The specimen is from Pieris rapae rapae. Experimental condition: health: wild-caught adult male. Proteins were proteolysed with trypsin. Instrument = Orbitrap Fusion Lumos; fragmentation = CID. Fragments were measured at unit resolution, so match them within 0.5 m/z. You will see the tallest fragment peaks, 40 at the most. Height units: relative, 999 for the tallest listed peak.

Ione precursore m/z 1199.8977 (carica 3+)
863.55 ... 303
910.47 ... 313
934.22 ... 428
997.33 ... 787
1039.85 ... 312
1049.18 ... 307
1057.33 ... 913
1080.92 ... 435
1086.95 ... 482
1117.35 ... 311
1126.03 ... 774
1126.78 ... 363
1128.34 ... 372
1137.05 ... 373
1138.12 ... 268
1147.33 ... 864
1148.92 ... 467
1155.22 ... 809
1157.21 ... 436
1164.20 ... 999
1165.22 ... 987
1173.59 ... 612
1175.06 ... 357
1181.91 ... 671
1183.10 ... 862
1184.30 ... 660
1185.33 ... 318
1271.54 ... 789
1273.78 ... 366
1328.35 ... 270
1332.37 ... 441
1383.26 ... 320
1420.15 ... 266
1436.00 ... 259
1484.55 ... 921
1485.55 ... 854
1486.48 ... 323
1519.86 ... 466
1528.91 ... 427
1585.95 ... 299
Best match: AVQMLSDAENLVNVSATEIWDQWSNTNSAFTR 60%
Measured neutral mass: 3596.671 Da
Fragment assignments: y8 at 910.47, y9 at 997.33, y18++ at 1057.33, b20++ at 1086.95, y20++ at 1164.20, b12 at 1271.54, b14 or y26++ at 1484.55